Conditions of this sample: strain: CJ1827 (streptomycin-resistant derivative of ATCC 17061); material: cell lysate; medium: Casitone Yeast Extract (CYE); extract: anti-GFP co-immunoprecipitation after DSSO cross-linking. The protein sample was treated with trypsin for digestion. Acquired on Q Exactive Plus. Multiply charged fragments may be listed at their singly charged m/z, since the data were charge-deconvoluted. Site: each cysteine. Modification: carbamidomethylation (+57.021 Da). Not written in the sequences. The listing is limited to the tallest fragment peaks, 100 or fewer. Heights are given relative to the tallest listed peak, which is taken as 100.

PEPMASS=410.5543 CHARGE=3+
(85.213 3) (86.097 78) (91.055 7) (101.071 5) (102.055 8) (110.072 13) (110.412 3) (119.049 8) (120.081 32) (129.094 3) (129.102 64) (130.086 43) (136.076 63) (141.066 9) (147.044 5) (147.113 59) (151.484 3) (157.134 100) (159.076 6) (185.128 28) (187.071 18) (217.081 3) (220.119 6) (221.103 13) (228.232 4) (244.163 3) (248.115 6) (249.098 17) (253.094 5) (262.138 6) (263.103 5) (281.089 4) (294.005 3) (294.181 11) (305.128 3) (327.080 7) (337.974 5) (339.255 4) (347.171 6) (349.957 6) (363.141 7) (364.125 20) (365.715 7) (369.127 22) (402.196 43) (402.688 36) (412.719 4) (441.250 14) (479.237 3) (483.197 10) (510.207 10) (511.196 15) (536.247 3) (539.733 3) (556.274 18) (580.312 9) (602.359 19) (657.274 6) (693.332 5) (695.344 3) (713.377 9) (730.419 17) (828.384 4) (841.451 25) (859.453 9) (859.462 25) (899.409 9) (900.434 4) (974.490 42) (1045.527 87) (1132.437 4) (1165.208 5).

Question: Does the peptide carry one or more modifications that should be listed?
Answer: Negative.

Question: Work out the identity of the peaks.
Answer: y1 (147.113), y2 (262.138), y5 (602.359), y6 (730.419), y6 2+ (365.715), y7 (859.462), y8 (974.490), y9 (1045.527), b2 (185.128), y1-H2O (129.102), y1-NH3 (130.086), y7-H2O (841.451), y8-NH3 2+ (479.237), a2 (157.134), AD-CO internal (159.076), AD internal (187.071), Imm-L/I (86.097), Imm-Q (101.071), Imm-E (102.055)

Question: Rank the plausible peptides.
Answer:
1. ALADEQARLDK	0.99

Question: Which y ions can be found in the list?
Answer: y1, y2, y5, y6, y7, y8 and y9.

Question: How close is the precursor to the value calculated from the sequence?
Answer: The theoretical value, m/z 410.5543, yields a relative error of -0.1 ppm.

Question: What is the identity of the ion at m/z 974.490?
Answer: m/z 974.490 is identified as y8, representing the last 8 residues (DEQARLDK), charge 1+.

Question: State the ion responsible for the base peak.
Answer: The peak at m/z 157.134 is the ion a2, which here means the first 2 residues (AL), charge 1+, minus CO.